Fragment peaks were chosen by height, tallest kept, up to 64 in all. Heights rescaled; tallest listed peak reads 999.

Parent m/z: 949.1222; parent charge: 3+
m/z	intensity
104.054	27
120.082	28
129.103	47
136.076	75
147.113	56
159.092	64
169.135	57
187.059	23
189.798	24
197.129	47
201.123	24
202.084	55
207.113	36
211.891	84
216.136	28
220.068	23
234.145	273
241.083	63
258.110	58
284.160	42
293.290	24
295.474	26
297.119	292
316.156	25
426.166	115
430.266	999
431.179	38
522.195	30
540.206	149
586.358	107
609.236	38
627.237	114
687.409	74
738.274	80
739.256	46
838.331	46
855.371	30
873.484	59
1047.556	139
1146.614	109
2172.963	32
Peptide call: [Gln->pyro-Glu]-QGQENSEVTVDDIAMVVSSWTGVPVSK
Probability: 90%
PTMs: cyclisation to pyroglutamate on the N-terminus
Precursor mass error: -1.4 ppm
Protein: Negative regulator of genetic competence ClpC/MecB (clpC, P37571)
Measured neutral mass: 2844.345 Da
Residues whose order the peaks leave open: Q1-Q3, E7-V16, G22-V23, P24-V25
What each peak is:
imm(M)	104.054
y1-H2O	129.103
y1	147.113
imm(W)	159.092
internal-VP-CO	169.135
internal-VP	197.129
internal-VT	201.123
internal-NS	202.084
y2-H2O	216.136
y2	234.145
internal-QE	258.110
internal-PVS	284.160
b3	297.119
b4	426.166
y4	430.266
internal-TVDD	431.179
b5-H2O	522.195
b5	540.206
y6	586.358
b6-H2O	609.236
b6	627.237
y7	687.409
b7-H2O	738.274
b7-NH3	739.256
b8-NH3	838.331
y8	873.484
y10	1047.556
y11	1146.614

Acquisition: Taxonomy: Bacillus subtilis subsp. subtilis str. 168. Experimental condition: strain: 168. The protein sample was treated with trypsin for digestion. Instrument of acquisition: Q Exactive.